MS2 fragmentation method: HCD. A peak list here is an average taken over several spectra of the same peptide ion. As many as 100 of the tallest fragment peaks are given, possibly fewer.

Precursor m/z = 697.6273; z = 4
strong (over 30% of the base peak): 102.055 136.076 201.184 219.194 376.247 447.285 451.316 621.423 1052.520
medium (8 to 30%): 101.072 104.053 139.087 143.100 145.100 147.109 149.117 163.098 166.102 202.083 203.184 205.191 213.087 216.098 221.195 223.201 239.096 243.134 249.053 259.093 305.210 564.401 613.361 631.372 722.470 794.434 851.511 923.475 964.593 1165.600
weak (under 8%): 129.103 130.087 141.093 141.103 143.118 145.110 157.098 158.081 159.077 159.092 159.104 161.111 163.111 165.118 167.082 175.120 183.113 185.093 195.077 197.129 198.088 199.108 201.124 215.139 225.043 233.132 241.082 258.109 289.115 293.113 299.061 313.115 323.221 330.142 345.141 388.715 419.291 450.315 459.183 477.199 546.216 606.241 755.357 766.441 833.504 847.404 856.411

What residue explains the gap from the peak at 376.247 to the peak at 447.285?
The two peaks differ by 71.038; this matches alanine (A), residue mass 71.037.

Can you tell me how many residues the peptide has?
Length: 20 residues.

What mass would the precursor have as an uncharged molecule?
In daltons, 2786.480, from (m/z − 1.00728) × 4.

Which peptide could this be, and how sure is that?
(+304.21)-AAPSYEELSNSQELLETGIK(+304.21) [99%]

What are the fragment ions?
101.072 → Imm-Q
102.055 → Imm-E
136.076 → Imm-Y
157.098 → PS-CO internal
159.077 → TG internal
167.082 → PS-H2O internal
183.113 → LS-H2O internal
185.093 → PS internal
198.088 → SQ-H2O internal
201.124 → LS internal
202.083 → SN internal
215.139 → EL-CO internal
216.098 → SQ internal
241.082 → EE-H2O internal
243.134 → EL internal
258.109 → QE internal
259.093 → EE internal
289.115 → SNS internal
293.113 → YE internal
305.210 → cleaved tag
330.142 → NSQ internal
345.141 → SQE internal
376.247 → b(1)
419.291 → a(2)
447.285 → b(2)
451.316 → y(1)
459.183 → NSQE internal
477.199 → PSYE internal
564.401 → y(2)
606.241 → PSYEE internal
613.361 → b(4)-H2O
621.423 → y(3)
631.372 → b(4)
722.470 → y(4)
766.441 → a(5)
794.434 → b(5)
833.504 → y(5)-H2O
851.511 → y(5)
923.475 → b(6)
964.593 → y(6)
1052.520 → b(7)
1165.600 → b(8)

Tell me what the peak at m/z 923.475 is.
The ion b(6) gives the peak at m/z 923.475; it corresponds to the first 6 residues (AAPSYE), charge 1+.

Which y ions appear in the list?
y1, y2, y3, y4, y5 and y6.

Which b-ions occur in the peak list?
b1, b2, b4, b5, b6, b7 and b8.